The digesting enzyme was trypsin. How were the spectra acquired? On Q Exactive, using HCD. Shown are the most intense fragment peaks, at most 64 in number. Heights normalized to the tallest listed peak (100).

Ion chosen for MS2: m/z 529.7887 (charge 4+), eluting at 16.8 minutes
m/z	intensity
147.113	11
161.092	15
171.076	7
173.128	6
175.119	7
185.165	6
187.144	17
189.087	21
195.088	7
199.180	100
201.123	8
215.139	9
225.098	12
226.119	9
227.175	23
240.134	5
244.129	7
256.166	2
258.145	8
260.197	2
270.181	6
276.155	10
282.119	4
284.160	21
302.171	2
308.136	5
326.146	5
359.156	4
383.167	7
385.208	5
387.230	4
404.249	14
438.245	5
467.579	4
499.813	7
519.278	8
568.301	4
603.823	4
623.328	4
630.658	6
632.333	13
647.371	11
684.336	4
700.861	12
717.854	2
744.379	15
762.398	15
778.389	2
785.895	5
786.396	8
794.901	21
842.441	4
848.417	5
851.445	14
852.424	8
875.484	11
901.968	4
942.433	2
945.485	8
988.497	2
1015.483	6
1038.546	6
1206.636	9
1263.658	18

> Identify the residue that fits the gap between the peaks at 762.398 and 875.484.
The gap is 113.086, which matches leucine or isoleucine (L/I), residue mass 113.084.

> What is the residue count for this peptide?
The peptide has 19 residues.

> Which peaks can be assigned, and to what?
y1 147.113, y2 276.155, y3 404.249, y4 519.278, y5 647.371, y6 762.398, y7 875.484, y7^2+ 438.245, y8 1038.546, y10 1206.636, y10^2+ 603.823, y11 1263.658, y11^2+ 632.333, y12^2+ 700.861, y12^3+ 467.579, y13^2+ 744.379, y14^2+ 794.901, y15^2+ 851.445, y16^2+ 901.968, y17^2+ 945.485, y17^3+ 630.658, b2 227.175, y2-H2O 258.145, y11-H2O^2+ 623.328, y14-H2O^2+ 785.895, y15-H2O^2+ 842.441, a2 199.180, internal ST-CO 161.092, internal ST-H2O 171.076, internal IS-CO 173.128, internal TI-CO 187.144, internal ST 189.087, internal HG 195.088, internal IS 201.123, internal TI 215.139, internal SH 225.098, internal GPA 226.119, internal DK 244.129, internal SHG 282.119, internal IST-H2O 284.160, internal IST 302.171, internal TSH-H2O 308.136, internal TSH 326.146, internal DKD 359.156, internal TSHG 383.167, y14-H2O^2+ iso1 786.396

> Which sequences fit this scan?
IISTITSHGPAYLDKDKEK (very high)

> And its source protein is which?
Formate acetyltransferase (pflB, C7G8N9), residues 92 to 110.

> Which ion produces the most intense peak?
m/z 199.180 is labelled a2, which refers to the first 2 residues (II), charge 1+, minus CO.

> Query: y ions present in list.
y1, y2, y3, y4, y5, y6, y7, y8, y10, y11, y12, y13, y14, y15, y16 and y17.